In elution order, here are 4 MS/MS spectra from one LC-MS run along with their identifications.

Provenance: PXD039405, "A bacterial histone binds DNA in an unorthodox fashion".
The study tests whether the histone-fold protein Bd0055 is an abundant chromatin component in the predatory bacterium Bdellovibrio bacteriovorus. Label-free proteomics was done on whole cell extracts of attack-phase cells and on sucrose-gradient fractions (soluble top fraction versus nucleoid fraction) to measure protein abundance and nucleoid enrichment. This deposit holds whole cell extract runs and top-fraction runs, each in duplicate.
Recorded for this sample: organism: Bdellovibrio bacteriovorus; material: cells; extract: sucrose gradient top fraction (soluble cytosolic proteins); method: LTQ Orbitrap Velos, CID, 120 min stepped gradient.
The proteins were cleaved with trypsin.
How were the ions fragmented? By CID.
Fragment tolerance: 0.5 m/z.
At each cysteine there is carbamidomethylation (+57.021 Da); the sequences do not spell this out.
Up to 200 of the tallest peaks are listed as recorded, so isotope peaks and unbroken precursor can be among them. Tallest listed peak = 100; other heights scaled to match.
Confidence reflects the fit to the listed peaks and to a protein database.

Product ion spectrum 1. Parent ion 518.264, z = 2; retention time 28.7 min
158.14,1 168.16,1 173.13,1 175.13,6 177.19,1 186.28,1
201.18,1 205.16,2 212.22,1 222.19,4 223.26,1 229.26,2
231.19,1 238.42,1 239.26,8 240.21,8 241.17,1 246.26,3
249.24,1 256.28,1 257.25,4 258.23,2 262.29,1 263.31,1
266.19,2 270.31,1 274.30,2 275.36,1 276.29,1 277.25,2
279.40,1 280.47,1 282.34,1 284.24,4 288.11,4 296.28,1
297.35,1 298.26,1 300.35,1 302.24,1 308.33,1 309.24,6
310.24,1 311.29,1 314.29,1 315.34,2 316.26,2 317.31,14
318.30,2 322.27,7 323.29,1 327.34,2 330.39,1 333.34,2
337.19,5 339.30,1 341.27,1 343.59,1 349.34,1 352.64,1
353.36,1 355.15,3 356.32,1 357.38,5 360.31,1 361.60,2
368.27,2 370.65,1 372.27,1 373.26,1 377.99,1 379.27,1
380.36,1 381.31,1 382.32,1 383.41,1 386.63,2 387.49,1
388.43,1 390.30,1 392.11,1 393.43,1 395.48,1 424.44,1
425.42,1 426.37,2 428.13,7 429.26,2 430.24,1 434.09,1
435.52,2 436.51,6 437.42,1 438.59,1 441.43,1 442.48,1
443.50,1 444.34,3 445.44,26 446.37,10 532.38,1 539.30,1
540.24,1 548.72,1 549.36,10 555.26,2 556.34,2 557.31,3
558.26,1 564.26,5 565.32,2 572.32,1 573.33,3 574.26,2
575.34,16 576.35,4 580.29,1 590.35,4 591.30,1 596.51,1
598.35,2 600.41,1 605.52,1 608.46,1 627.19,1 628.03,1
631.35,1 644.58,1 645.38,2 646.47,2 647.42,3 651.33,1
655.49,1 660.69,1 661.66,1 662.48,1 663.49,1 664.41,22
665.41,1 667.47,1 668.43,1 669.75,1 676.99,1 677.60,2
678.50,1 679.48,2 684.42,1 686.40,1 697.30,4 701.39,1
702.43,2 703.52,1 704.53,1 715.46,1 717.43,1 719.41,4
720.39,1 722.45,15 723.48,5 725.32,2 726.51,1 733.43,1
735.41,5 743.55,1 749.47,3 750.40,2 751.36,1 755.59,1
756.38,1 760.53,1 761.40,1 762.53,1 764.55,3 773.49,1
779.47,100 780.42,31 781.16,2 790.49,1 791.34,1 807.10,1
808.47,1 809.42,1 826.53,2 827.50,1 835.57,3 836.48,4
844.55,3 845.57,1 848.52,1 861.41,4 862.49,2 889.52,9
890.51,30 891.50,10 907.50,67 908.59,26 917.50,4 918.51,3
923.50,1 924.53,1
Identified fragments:
ion	m/z
y7	779.47
y8	907.50
y7 13C	780.42
y8-NH3	890.51
y8-H2O++	445.44
y8 13C	908.59
y5	575.34
y6	722.45
y3	317.31
y8-NH3 13C	891.50
y4	446.37
y8-H2O	889.52
b2-H2O	239.26
y1	175.13
y6 13C	723.48
b8	861.41
b2	257.25
b6	719.41
b5	590.35
y5 13C	576.35
b4-NH3	444.34
y2	246.26
b8-NH3	844.55
y5-H2O	557.31
b5-NH3	573.33
b8 13C	862.49
y5-H2O 13C	558.26
b6 13C	720.39
b8-NH3 13C	845.57
b5 13C	591.30
Peptide: KQGFEEAAR
Certainty: 0.99
Share of listed intensity explained: 59%
Order not shown by the fragments: none

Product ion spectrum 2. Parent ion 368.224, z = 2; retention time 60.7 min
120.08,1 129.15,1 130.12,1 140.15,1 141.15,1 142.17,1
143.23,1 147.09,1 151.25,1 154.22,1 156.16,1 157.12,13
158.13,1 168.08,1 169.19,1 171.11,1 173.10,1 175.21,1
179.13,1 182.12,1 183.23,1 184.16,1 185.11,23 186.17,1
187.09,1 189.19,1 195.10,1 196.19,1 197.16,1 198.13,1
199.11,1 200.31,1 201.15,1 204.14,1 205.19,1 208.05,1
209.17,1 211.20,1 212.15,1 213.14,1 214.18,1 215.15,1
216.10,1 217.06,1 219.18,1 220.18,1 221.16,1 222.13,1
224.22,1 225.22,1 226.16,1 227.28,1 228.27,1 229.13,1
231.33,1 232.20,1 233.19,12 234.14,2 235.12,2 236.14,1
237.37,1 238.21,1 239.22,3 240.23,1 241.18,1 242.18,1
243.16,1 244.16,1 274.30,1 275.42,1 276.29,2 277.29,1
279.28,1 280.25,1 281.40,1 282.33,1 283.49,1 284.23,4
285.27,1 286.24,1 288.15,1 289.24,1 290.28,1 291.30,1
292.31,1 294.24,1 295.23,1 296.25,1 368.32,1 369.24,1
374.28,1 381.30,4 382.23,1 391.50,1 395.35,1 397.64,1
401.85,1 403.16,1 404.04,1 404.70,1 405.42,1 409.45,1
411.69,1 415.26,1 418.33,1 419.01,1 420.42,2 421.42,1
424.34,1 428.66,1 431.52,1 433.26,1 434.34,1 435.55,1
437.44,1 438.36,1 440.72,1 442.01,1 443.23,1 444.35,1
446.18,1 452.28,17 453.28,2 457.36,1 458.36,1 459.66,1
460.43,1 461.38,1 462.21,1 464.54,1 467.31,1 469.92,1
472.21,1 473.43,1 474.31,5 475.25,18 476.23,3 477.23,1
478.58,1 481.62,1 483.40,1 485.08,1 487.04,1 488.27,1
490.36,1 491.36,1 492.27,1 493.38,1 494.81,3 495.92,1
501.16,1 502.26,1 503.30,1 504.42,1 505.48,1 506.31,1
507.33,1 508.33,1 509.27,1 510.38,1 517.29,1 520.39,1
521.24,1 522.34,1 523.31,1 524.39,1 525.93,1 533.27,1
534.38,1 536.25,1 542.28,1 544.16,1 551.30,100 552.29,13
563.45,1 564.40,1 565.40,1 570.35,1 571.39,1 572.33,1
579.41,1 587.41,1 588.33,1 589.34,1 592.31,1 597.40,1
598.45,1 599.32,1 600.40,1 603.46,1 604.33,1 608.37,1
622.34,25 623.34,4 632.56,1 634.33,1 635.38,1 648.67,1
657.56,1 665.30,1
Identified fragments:
ion	m/z
y5	551.30
y6	622.34
b2	185.11
y4	452.28
y5 13C	552.29
a2	157.12
a5	474.31
y6 13C	623.34
y3	381.30
b3	284.23
y4 13C	453.28
y3 13C	382.23
Peptide: IAVAFSK
Certainty: 0.99
Share of listed intensity explained: 66%
Order not shown by the fragments: F5-K7

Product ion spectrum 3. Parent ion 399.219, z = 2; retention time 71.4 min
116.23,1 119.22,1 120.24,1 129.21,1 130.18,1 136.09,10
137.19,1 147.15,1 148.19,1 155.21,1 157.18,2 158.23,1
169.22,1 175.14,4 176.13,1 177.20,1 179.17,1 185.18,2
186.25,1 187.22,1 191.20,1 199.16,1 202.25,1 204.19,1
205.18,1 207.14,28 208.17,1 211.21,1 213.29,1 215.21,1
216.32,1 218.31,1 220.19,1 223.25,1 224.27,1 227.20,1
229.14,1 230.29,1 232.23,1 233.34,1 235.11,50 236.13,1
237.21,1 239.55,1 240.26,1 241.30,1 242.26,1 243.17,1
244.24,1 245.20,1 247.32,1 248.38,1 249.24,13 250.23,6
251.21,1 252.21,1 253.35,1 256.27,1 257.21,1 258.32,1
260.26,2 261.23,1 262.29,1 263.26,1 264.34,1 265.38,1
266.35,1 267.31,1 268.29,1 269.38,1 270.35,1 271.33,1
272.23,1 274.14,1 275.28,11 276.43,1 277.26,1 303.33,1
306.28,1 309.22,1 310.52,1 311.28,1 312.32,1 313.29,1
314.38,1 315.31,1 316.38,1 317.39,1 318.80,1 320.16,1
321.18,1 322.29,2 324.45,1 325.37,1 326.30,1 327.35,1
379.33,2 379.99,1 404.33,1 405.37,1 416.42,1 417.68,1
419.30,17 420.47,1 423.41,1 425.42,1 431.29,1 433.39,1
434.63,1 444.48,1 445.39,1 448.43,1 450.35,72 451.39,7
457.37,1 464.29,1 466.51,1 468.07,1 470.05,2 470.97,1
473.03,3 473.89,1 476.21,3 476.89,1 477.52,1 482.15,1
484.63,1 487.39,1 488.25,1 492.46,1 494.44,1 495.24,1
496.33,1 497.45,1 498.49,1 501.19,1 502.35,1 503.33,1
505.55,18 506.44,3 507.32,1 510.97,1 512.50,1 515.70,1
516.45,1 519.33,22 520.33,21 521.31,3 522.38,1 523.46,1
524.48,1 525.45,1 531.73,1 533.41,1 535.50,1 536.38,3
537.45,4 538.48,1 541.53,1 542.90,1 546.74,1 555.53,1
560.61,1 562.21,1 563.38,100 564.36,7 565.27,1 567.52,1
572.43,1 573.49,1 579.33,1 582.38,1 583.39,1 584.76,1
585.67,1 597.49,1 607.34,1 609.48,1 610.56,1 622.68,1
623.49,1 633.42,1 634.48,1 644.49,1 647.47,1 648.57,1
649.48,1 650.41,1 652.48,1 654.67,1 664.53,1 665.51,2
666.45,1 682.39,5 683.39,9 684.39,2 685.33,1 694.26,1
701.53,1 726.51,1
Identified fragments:
ion	m/z
y5	563.38
y4	450.35
b2	235.11
a2	207.14
b4	419.30
Y immonium	136.09
y5 13C	564.36
y4 13C	451.39
y1	175.14
b5	476.21
y3	379.33
b4 13C	420.47
Peptide: AYIAGFR
Certainty: 0.99
Share of listed intensity explained: 60%
Order not shown by the fragments: A1-Y2

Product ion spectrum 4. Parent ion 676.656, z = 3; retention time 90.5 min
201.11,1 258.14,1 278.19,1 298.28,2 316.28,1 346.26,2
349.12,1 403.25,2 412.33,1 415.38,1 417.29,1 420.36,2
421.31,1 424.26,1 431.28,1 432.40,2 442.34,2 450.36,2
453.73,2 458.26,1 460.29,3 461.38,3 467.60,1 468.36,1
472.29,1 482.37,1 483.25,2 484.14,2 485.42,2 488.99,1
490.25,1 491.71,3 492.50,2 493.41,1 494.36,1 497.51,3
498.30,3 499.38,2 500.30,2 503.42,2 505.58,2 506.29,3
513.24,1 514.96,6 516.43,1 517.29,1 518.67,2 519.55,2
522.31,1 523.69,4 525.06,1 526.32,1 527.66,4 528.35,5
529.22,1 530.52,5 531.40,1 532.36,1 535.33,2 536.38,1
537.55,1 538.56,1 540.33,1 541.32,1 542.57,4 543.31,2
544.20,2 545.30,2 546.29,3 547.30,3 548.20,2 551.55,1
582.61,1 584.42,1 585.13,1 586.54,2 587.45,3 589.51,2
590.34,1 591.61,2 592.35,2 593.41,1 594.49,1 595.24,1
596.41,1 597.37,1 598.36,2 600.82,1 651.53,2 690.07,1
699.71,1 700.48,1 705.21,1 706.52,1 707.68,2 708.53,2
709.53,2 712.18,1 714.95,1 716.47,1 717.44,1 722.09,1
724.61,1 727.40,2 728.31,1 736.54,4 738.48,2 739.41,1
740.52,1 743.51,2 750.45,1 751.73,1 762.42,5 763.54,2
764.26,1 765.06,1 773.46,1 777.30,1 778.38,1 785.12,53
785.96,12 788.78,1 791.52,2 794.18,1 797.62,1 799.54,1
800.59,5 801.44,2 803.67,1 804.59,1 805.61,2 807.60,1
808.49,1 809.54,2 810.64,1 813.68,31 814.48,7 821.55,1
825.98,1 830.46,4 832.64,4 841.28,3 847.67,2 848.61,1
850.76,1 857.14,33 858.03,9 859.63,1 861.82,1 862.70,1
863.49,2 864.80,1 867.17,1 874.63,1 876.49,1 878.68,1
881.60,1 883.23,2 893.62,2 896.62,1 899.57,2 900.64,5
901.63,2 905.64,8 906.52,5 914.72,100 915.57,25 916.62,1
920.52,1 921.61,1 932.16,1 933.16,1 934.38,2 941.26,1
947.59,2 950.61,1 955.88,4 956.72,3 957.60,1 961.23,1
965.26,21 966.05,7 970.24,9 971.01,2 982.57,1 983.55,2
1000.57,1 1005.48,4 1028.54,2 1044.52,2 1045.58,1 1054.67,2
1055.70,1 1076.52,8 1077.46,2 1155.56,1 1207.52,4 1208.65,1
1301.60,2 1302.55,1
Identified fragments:
ion	m/z
y17++	914.72
y14++	785.12
y16++	857.14
y15++	813.68
y18++	965.26
y17-H2O++	905.64
y6	762.42
y13++	736.54
y3	461.38
b5	460.29
y7	899.57
y7++	450.36
b4	403.25
y8	1028.54
y6 13C	763.54
Peptide: VTDSGPGISADEHGMIWQK
Certainty: 0.99
Share of listed intensity explained: 42%
Order not shown by the fragments: G7-D11, G14-I16, W17-K19